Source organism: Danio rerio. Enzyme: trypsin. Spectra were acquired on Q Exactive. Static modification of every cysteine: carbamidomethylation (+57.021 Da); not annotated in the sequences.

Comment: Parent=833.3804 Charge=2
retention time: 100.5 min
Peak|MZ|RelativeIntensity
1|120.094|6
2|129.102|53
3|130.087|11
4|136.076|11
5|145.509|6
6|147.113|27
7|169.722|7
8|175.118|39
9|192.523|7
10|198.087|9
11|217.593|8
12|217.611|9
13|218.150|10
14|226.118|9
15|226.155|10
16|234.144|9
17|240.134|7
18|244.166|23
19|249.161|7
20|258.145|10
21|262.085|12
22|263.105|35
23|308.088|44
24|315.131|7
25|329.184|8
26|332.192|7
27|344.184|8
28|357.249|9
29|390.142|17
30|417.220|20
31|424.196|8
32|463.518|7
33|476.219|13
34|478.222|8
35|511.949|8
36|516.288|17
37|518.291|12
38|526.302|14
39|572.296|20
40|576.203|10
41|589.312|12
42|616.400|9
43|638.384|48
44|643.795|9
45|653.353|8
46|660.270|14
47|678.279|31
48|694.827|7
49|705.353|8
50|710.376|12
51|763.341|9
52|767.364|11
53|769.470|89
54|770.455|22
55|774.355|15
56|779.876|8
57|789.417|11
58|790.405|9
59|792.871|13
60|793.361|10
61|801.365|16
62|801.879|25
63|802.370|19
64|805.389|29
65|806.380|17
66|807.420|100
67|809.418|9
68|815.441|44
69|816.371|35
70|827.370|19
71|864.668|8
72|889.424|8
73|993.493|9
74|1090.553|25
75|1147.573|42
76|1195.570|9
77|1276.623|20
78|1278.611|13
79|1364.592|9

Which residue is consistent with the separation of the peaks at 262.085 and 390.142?
With a residue mass of 128.059, glutamine (Q) matches the gap of 128.057.

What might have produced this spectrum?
{"M(+15.99)NQEGPWPGHVNQR": "99%"}

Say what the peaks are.
y1+ (175.12); y3+ (417.22); y4+ (516.29); y7+ (807.42); y8+ (993.49); y9+ (1090.55); y10+ (1147.57); y11+ (1276.62); b2+ (262.09); b3+ (390.14); b5+ (576.20); b2-CH4SO+ (198.09); QEG internal (315.13); WPGH internal (478.22)

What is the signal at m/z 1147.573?
At m/z 1147.573 the ion is y10+, which denotes the last 10 residues (GPWPGHVNQR), charge 1+.

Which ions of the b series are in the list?
b2, b3 and b5.

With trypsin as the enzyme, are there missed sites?
The peptide contains none.

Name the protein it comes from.
AT-rich interactive domain-containing protein 1A (arid1ab, A0A8M9PSC1), residues 1459 to 1472.